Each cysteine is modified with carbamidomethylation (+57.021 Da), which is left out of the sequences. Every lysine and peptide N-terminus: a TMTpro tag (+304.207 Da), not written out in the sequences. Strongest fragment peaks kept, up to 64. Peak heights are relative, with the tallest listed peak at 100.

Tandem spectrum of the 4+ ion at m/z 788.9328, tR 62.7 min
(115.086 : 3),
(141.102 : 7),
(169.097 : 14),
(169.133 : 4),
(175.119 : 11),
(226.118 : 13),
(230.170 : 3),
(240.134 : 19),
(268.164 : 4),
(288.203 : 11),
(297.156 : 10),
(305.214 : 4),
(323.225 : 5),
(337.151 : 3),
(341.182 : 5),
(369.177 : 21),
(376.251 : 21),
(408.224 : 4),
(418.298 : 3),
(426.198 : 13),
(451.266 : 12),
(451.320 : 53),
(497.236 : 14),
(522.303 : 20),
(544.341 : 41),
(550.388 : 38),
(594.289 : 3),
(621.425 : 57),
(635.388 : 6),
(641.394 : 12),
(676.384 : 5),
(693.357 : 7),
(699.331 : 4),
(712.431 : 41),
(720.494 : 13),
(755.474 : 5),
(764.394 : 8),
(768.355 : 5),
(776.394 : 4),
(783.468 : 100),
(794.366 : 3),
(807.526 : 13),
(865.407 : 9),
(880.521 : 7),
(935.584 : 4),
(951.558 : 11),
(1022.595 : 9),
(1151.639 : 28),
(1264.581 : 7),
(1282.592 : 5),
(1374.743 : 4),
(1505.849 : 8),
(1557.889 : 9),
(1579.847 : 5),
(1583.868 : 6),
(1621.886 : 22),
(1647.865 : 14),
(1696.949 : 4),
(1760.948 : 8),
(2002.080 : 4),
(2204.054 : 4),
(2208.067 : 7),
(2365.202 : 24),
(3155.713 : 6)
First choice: APAPAAPAAEPQAEAPVASSEQSVAVK
Confidence: 99%
PTMs: only the fixed ones
Chemical formula: C126[13C]14H228N32[15N]4O45
Monoisotopic mass: 3151.7010 Da
Precursor error: +0.3 ppm
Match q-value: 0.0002
Taxon: Rattus norvegicus
Precursor neutral mass: 3151.702 Da
Order not shown by the fragments: P2-A3, P11-A15, P16-E21
What each peak is: 783.468 [b6] | 621.425 [y3] | 451.320 [y1] | 544.341 [b3] | 712.431 [b5] | 550.388 [y2] | 1151.639 [b10] | 376.251 [b1] | 369.177 [int(PAAE)] | 240.134 [int(APA)] | 1647.865 [b15] | 169.097 [int(PA)] | 497.236 [int(PQAEA)] | 720.494 [y4] | 807.526 [y5] | 226.118 [int(PQ)] | 426.198 [int(AEPQ)] | 641.394 [b4] | 951.558 [b8] | 297.156 [int(PQA)] | 1022.595 [b9] | 1505.849 [y12] | 141.102 [int(PA-CO)] | 880.521 [b7] | 755.474 [a6] | 935.584 [y6] | 268.164 [int(APV)] | 305.214 [intact tag] | 408.224 [int(PAPAA)] | 594.289 [int(PAAEPQ)]

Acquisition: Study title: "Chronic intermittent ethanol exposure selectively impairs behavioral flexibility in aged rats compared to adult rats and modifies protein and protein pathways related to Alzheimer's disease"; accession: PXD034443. The sample material stems from Rattus norvegicus. The sample: material: hippocampus; time: aged (70 weeks old at start); tmt mix: ethanol gavage and water gavage rats; fraction: 17. Digest: trypsin. The spectra were recorded on Q Exactive HF.